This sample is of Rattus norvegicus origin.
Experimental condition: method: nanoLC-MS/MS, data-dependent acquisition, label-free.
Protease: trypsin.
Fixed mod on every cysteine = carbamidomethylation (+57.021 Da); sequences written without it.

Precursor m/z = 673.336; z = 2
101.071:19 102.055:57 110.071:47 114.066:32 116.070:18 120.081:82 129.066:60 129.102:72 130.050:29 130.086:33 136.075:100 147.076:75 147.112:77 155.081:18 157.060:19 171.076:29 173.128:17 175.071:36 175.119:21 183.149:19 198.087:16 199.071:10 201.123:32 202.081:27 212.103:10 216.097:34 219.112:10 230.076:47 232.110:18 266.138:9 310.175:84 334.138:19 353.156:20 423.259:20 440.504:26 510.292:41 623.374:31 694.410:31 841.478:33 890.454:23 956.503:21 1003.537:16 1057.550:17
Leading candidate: SSNTDFALSLYK, very high
Formula: C60H92N14O21
Share of listed intensity explained: 64%
Bond coverage: 10 of 11
Organism: Rattus norvegicus
Neutral mass: 1344.657 Da
Assignments: 136.075 = immonium Y, 310.175 = y2, 120.081 = immonium F, 147.112 = y1, 147.076 = a2, 129.102 = y1-H2O, 510.292 = y4, 175.071 = b2, 216.097 = internal NT, 130.086 = y1-NH3, 841.478 = y7, 201.123 = internal LS, 623.374 = y5, 694.410 = y6, 202.081 = internal SN, 956.503 = y8, 423.259 = y3, 157.060 = b2-H2O, 334.138 = internal DFA, 1057.550 = y9, 173.128 = internal LS-CO, 198.087 = internal NT-H2O, 219.112 = internal FA